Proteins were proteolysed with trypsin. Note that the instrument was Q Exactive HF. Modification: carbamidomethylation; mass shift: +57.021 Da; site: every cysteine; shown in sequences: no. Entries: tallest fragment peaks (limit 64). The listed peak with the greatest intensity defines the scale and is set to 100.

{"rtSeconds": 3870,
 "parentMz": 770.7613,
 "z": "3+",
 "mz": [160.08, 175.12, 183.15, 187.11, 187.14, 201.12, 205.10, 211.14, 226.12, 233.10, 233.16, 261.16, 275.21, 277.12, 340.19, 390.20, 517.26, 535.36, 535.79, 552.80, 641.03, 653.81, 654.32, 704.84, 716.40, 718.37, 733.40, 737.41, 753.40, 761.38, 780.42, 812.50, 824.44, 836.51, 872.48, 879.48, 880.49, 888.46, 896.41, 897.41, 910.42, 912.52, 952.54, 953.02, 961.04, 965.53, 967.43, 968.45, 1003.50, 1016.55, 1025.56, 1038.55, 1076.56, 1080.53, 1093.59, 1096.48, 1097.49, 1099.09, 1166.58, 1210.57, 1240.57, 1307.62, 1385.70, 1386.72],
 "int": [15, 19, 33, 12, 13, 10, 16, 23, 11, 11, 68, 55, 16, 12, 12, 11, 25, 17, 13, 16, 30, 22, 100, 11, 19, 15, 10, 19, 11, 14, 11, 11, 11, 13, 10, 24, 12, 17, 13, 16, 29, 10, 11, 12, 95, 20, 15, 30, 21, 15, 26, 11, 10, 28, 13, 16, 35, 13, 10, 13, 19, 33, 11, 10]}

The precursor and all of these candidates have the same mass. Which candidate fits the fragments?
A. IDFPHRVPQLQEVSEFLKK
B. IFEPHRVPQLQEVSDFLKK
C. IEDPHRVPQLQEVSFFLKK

Choice B, IFEPHRVPQLQEVSDFLKK.

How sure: near certain, 99%
Fragment ions: {"a2": 233.16, "b2": 261.16, "y2": 275.21, "b3": 390.20, "y4": 535.36, "b9^2": 552.80, "y16^3": 641.03, "y12^2": 716.40, "y6": 737.41, "b6": 780.42, "b7": 879.48, "b15^2": 888.46, "y16^2": 961.04, "y8": 965.53, "y17-H2O^2": 1016.55, "y17^2": 1025.56, "y9-NH3": 1076.56, "y9": 1093.59, "y18^2": 1099.09}